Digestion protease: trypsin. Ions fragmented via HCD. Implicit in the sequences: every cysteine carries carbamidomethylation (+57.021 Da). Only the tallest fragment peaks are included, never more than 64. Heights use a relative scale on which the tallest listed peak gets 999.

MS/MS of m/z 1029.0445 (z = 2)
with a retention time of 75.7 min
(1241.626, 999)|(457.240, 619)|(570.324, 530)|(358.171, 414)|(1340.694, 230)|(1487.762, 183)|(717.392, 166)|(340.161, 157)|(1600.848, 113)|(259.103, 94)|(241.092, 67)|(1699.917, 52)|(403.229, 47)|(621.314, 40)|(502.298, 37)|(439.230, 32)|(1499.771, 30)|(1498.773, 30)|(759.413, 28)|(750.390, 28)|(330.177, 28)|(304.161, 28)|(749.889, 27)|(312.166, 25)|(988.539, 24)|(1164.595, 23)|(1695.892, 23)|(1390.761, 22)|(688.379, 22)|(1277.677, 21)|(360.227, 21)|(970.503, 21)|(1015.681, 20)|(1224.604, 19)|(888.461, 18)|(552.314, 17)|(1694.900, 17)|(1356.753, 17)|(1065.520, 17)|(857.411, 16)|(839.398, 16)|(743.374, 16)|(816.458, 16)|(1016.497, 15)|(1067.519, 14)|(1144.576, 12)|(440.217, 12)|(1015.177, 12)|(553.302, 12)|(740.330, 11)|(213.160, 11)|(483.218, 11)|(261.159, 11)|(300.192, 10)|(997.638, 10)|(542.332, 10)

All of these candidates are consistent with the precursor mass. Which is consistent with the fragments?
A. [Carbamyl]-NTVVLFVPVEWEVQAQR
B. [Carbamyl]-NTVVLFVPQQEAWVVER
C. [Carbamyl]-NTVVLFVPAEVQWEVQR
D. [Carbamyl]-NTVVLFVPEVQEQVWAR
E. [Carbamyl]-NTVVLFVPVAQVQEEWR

B
Matched b and y ions by option: 13 for A, 19 for B, 13 for C, 13 for D and 13 for E.

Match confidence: firm
Annotation: [(1241.626, "y10"), (457.240, "b4"), (570.324, "b5"), (358.171, "b3"), (1340.694, "y11"), (1487.762, "y12"), (717.392, "b6"), (340.161, "b3-H2O"), (1600.848, "y13"), (259.103, "b2"), (241.092, "b2-H2O"), (1699.917, "y14"), (403.229, "y3"), (621.314, "y10^2"), (502.298, "y4"), (439.230, "b4-H2O"), (759.413, "y6"), (330.177, "a3"), (304.161, "y2"), (688.379, "y5"), (360.227, "internal VLF"), (1224.604, "y10-NH3"), (888.461, "y7"), (552.314, "b5-H2O"), (816.458, "b7"), (1144.576, "y9"), (440.217, "b4-NH3"), (553.302, "b5-NH3"), (740.330, "internal PQQEAW"), (213.160, "internal VL"), (483.218, "internal PQQE"), (261.159, "internal LF"), (300.192, "internal TVV"), (542.332, "a5")]